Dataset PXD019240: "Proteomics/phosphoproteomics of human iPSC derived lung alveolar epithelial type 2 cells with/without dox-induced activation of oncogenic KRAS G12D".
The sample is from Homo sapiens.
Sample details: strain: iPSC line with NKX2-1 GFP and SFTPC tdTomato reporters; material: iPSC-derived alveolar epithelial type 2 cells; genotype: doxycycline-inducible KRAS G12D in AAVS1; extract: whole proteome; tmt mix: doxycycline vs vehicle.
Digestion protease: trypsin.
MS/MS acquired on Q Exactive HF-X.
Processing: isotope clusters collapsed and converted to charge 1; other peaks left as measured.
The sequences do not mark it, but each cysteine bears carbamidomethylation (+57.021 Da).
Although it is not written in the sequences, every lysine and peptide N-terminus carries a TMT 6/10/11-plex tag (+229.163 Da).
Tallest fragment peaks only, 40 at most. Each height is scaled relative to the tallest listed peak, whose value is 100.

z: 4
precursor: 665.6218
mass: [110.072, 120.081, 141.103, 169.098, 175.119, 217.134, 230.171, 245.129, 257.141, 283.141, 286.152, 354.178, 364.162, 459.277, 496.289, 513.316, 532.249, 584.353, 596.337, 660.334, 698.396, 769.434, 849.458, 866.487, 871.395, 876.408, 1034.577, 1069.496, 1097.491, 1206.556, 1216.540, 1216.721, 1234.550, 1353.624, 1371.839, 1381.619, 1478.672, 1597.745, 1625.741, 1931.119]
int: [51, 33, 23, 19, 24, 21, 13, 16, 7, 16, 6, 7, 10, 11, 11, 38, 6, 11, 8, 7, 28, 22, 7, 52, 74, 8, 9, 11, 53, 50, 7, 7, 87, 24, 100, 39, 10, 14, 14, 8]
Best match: RLGIEKTDPTTLTDEEINR
Assignment confidence: possible
Neutral mass: 2658.458 Da
Peak identities:
175.119,y1
660.334,y5
876.408,y7
1371.839,b8
257.141,y4-18(2+)
230.171,whole tag